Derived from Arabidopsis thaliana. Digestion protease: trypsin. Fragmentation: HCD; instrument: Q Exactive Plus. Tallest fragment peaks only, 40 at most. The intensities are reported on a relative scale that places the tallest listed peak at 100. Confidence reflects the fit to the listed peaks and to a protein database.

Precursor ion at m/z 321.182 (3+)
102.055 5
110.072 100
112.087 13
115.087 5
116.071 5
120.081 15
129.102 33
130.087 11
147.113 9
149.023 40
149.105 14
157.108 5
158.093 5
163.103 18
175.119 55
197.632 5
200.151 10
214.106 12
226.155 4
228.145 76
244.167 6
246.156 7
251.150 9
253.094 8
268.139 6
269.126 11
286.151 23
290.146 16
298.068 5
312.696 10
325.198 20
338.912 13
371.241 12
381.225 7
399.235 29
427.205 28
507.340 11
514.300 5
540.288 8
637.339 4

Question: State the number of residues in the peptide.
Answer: Number of residues: 8.

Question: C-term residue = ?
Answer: R, arginine.

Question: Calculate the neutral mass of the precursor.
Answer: From (m/z − 1.00728) × 3 we get 960.524 Da.

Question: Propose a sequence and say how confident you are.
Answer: RAPPLHDR, confident

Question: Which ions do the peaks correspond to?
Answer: 110.072 [H immonium] | 112.087 [R-NH3 immonium] | 157.108 [y1-H2O] | 158.093 [y1-NH3] | 163.103 [b3++] | 175.119 [y1] | 200.151 [a2] | 214.106 [y3++] | 228.145 [b2] | 251.150 [internal LH] | 253.094 [internal HD] | 290.146 [y2] | 325.198 [b3] | 427.205 [y3] | 540.288 [y4] | 637.339 [y5]

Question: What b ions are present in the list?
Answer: b2 and b3.

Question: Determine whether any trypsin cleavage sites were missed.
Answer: Uncut after R1; total 1.

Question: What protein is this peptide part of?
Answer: Urease accessory protein G (UREG, O64700), residues 60 to 67; number of other genes with the same peptide: 1.